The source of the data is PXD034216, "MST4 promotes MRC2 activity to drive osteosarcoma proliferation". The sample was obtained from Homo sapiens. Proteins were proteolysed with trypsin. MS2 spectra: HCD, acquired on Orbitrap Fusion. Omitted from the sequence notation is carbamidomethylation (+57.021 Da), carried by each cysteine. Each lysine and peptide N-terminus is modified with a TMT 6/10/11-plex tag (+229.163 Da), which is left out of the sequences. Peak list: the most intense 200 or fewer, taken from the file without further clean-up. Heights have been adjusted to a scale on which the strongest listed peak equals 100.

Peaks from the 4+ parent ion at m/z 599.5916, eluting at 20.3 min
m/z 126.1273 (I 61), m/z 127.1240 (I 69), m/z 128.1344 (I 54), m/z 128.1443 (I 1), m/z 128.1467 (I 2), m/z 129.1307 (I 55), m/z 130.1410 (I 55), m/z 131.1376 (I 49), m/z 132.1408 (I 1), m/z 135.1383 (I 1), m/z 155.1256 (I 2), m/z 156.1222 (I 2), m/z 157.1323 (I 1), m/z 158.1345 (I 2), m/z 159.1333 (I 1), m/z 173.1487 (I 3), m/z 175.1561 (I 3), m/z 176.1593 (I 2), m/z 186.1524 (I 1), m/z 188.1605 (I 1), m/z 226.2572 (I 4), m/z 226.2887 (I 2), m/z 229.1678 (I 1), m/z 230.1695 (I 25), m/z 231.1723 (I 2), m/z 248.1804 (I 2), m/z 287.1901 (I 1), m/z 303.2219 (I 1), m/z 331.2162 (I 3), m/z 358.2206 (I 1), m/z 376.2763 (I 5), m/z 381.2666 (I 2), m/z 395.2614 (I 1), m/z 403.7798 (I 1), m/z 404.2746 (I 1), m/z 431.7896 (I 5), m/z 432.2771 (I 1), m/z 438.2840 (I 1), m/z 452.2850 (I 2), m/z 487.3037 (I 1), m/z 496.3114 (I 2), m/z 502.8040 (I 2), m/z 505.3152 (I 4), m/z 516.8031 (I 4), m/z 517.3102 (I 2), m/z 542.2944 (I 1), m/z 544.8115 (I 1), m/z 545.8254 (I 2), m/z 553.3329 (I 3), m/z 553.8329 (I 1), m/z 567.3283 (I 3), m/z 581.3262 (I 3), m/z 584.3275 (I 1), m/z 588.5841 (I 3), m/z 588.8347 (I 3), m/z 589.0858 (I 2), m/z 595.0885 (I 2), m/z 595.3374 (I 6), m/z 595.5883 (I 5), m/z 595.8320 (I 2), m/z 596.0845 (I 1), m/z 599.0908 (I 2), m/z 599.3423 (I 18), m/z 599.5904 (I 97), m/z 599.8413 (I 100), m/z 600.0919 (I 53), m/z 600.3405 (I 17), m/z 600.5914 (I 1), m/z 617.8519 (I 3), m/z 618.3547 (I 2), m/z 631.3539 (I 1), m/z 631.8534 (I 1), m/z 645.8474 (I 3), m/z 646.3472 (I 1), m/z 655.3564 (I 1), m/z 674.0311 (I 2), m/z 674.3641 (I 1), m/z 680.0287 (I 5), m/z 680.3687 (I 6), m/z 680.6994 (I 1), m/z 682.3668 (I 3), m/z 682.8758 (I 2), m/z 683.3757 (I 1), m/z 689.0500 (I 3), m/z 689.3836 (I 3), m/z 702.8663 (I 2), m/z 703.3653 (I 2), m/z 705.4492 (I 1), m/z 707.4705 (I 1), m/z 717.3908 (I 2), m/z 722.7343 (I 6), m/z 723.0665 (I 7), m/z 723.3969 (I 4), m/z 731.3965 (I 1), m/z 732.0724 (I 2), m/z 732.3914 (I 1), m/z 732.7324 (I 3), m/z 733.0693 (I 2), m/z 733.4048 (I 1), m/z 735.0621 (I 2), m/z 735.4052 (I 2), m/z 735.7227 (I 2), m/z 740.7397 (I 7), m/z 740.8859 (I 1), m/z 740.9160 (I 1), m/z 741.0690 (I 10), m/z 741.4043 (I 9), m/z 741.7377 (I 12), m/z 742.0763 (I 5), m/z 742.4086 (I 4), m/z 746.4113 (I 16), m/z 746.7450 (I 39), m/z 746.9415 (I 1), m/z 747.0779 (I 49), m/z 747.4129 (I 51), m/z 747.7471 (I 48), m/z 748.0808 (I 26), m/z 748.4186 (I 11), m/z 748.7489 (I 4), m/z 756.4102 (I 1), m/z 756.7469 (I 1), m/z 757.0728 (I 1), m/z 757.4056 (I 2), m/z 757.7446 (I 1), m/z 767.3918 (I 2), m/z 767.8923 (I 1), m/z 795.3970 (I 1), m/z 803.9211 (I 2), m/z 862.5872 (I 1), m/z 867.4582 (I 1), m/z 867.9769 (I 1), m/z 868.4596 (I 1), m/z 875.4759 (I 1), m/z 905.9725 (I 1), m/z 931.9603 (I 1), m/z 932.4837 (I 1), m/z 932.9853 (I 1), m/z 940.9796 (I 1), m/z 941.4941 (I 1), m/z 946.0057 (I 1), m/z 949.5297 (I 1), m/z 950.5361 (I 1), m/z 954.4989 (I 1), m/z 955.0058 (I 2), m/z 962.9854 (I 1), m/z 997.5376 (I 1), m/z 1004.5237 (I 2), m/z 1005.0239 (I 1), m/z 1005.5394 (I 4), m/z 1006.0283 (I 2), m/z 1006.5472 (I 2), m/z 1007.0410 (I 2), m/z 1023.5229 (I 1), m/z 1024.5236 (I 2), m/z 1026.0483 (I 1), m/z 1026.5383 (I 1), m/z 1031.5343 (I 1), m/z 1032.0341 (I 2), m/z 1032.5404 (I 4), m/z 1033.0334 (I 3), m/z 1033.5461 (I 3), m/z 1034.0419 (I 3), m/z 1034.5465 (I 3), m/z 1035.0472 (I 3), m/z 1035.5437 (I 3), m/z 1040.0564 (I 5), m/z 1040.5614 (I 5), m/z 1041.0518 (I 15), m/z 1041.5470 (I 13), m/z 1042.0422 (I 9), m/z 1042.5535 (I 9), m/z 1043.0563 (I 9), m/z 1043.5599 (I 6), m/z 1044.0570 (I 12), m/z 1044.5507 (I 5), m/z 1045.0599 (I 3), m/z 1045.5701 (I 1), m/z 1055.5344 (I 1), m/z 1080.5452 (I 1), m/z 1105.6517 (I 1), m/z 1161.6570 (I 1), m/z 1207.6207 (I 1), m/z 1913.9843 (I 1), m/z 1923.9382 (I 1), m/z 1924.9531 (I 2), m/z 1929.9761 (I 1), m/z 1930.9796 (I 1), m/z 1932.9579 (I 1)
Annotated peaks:
376.28: y_1
505.32: y_2
862.59: y_3
431.79: y_3²⁺
496.31: y_4²⁺
1105.65: y_5
553.33: y_5²⁺
617.85: y_6²⁺
682.37: y_7²⁺
803.92: y_9²⁺
655.36: y_10³⁺
689.05: y_11³⁺
331.22: b_1
395.26: b_3²⁺
452.29: b_4²⁺
516.80: b_5²⁺
1161.66: b_6
581.33: b_6²⁺
645.85: b_7²⁺
702.87: b_8²⁺
767.39: b_9²⁺
946.01: b_10²⁺
674.03: b_11³⁺
487.30: y_2-H2O
544.81: y_5-NH3²⁺
795.40: y_9-NH3²⁺
303.22: a_1
404.27: a_2
595.09: p-H2O⁴⁺
595.34: p-NH3⁴⁺
599.59: p⁴⁺
230.17: whole tag
126.13: reporter ion
127.12: reporter ion
128.13: reporter ion
129.13: reporter ion
130.14: reporter ion
131.14: reporter ion
132.14: reporter ion M+1
231.17: whole tag M+1
553.83: y_5²⁺ M+1
595.59: p-NH3⁴⁺ M+1
599.84: p⁴⁺ M+1
600.09: p⁴⁺ M+2
600.34: p⁴⁺ M+3
618.35: y_6²⁺ M+1
646.35: b_7²⁺ M+1
674.36: b_11³⁺ M+1
689.38: y_11³⁺ M+1
703.37: b_8²⁺ M+1
767.89: b_9²⁺ M+1
Proposed peptide: TTKNEEENEKEK
Match probability: 0.99
Modified residues: only the fixed ones | Elemental formula: C91[13C]16H179N21[15N]4O35 | Theoretical neutral mass: 2394.3414 Da | Precursor mass error: -1.7 ppm | Cleavages seen: 11 of 11 | From protein: Proteasome adapter and scaffold protein ECM29 (ECPAS, Q5VYK3) | Residues: 1674-1685 | Organism: Homo sapiens | Observed mass: 2394.337 Da | Order taken from the database: none